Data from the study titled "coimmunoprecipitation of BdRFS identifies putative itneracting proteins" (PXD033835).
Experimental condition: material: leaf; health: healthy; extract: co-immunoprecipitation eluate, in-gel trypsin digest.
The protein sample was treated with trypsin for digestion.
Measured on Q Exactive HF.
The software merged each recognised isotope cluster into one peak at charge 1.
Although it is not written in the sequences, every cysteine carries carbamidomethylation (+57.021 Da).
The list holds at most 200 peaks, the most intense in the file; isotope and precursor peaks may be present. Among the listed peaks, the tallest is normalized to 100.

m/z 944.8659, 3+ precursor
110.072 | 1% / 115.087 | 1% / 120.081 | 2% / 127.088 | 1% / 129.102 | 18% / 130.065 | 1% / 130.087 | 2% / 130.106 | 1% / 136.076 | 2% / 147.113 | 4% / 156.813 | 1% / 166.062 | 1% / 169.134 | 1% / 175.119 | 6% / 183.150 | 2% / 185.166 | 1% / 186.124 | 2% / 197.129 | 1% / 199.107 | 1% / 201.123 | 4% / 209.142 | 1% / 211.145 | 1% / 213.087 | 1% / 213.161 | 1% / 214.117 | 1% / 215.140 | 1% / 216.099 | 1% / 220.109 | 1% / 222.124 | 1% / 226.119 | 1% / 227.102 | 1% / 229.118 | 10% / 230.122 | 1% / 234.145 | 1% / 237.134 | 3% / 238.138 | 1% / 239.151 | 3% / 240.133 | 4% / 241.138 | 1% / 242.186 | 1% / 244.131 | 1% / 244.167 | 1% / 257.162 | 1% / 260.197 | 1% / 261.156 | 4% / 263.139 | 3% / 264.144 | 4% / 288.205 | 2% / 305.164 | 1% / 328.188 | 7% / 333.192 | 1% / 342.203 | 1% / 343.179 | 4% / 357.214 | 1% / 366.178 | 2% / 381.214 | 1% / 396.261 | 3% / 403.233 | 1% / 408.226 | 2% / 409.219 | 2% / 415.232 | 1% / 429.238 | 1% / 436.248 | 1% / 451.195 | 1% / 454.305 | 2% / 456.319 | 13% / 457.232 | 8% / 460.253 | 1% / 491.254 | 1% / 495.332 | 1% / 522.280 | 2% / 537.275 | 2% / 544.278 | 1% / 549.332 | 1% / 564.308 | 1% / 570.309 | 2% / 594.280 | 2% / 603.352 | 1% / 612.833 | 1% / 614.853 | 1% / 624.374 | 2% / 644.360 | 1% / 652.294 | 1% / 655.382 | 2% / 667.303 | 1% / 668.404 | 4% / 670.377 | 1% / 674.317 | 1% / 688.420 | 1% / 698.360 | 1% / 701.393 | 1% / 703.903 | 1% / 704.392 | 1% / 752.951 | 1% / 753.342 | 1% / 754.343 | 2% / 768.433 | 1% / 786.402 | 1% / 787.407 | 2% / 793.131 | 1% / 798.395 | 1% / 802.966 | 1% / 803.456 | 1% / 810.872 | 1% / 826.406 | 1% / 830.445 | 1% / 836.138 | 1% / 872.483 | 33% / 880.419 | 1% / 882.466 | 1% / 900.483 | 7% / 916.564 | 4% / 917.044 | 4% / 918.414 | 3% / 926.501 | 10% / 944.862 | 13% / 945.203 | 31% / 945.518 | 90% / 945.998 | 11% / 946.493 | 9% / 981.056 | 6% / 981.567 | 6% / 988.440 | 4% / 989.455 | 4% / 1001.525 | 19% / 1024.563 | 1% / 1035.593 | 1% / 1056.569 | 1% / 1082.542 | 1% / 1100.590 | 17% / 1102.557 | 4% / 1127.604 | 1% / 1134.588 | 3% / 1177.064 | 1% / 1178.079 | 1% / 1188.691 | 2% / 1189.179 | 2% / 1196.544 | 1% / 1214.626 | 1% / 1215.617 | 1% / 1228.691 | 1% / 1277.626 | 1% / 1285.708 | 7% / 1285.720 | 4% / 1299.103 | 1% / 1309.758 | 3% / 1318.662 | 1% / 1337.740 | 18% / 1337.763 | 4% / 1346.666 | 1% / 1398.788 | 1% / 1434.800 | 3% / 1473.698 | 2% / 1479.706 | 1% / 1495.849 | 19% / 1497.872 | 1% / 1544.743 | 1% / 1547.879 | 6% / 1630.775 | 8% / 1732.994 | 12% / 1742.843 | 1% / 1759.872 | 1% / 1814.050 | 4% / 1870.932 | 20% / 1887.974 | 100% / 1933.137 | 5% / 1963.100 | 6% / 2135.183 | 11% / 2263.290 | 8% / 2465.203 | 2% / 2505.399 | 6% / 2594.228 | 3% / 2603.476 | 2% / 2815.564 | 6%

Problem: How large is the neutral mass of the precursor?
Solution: By the relation M = (m/z − 1.00728) × 3, M is 2831.576 Da.

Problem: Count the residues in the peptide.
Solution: Its length is 26 residues.

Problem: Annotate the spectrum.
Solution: 175.119 = y1, 403.233 = y3, 603.352 = y5, 704.392 = y6, 872.483 = y8, 1001.525 = y9, 1100.590 = y10, 1228.691 = y11, 614.853 = y11^2+, 1285.708 = y12, 1398.788 = y13, 1495.849 = y14, 1933.137 = y18, 1024.563 = y19^2+, 2135.183 = y20, 2263.290 = y21, 1188.691 = y22^2+, 2505.399 = y23, 229.118 = b2, 328.188 = b3, 457.232 = b4, 570.309 = b5, 1056.569 = b9, 1127.604 = b10, 564.308 = b10^2+, 612.833 = b11^2+, 1337.740 = b12, 1434.800 = b13, 1547.879 = b14, 802.966 = b15^2+, 1732.994 = b16, 981.056 = b18^2+, 882.466 = b8-H2O, 1814.050 = b17-H2O, 201.123 = a2, 429.238 = a4, 944.862 = p^3+, 183.150 = PI-CO internal, 185.166 = LV-CO internal, 186.124 = GK internal, 199.107 = EP-CO internal, 211.145 = PI internal, 213.161 = LV internal, 227.102 = EP internal, 242.186 = LK internal, 342.203 = LVE internal, 357.214 = KVE internal, 396.261 = PIGK internal, 495.332 = PIGKV internal, 624.374 = PIGKVE internal, 230.122 = b2 M+1, 945.203 = p^3+ M+1, 981.567 = b18^2+ M+1

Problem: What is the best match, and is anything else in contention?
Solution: DLVELKSDRAPIPIGKVEPATSIVER
Match confidence: 0.99

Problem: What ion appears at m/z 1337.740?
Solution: The ion b12 accounts for m/z 1337.740: the first 12 residues (DLVELKSDRAPI), charge 1+.

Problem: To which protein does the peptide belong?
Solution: glutamate synthase (ferredoxin) (LOC100827937, I1GRK9), residues 929 to 954.

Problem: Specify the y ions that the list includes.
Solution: y1, y3, y5, y6, y8, y9, y10, y11, y12, y13, y14, y18, y19, y20, y21, y22 and y23.

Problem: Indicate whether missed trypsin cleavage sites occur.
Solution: Cleavage did not occur after K6, R9 and K16; the total is 3.